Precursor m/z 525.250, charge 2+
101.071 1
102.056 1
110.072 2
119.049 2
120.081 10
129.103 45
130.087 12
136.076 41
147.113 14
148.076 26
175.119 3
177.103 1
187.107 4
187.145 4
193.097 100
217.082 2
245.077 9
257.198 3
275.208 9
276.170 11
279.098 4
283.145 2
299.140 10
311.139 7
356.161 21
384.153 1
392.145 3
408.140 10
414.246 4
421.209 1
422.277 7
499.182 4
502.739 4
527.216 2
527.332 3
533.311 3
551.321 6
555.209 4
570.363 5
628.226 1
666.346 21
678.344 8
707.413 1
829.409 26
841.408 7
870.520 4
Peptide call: [Carbamidomethyl]-YYDEFKK, highly likely
Modifications: carbamidomethylation on the N-terminus
Elemental formula: C50H68N10O15
Share of listed intensity explained: 78%
Backbone bonds with an ion: 6 of 6
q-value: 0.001
Species: Clostridioides difficile
Precursor neutral mass: 1048.485 Da
Fragment matches: {"147.113": "y1 +K", "275.208": "y2 +K", "422.277": "y3 +F", "551.321": "y4 +E", "666.346": "y5 +D", "829.409": "y6 +Y", "384.153": "b2 +[Carbamidomethyl]-YY", "499.182": "b3 +D", "628.226": "b4 +E", "129.103": "y1-H2O", "130.087": "y1-NH3", "257.198": "y2-H2O", "533.311": "y4-H2O", "193.097": "a1", "356.161": "a2", "217.082": "int(DE-CO)", "245.077": "int(DE)", "276.170": "int(FK)", "279.098": "int(YD)", "392.145": "int(DEF)", "408.140": "int(YDE)", "555.209": "int(YDEF)", "102.056": "imm E", "120.081": "imm F", "136.076": "imm Y"}

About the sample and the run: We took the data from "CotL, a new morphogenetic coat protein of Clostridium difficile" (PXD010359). The specimen is from Clostridioides difficile 630. Recorded for this sample: strain: 630; material: spores; extract: total spore proteins, urea 8 M. The digestion used trypsin. Tandem mass spectra were obtained on Q Exactive HF by means of HCD fragmentation.